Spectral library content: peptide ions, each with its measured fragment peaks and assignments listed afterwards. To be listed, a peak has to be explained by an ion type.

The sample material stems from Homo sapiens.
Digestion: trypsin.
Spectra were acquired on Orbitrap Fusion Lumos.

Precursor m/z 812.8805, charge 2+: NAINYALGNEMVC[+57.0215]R
136.075(14) <immonium Y>;
158.092(34) <a2>;
186.087(33) <b2>;
299.172(63) <b3>;
335.147(14) <y2>;
349.149(14) <internal-NYA>;
462.233(12) <internal-AINY>;
865.364(100) <y7>;
978.445(67) <y8>;
1049.485(74) <y9>;
1212.547(44) <y10>;
1326.589(78) <y11>
Confidence: 99%

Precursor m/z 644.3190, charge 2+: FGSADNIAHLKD
120.081(100) <immonium F>;
177.103(22) <a2>;
205.098(42) <b2>;
230.078(18) <internal-DN>;
251.153(16) <internal-HL>;
262.141(29) <y2>;
274.119(9) <b3-H2O>;
292.131(26) <b3>;
375.225(10) <y3>;
379.245(10) <internal-HLK>;
450.286(9) <internal-AHLK>;
478.198(9) <b5>;
512.288(24) <y4>;
570.792(14) <y11²⁺>;
583.323(33) <y5>;
696.409(16) <y6>;
810.455(22) <y7>;
913.421(11) <b9>;
925.484(38) <y8>;
996.521(22) <y9>;
1083.559(21) <y10>;
1140.574(35) <y11>
Confidence: 99%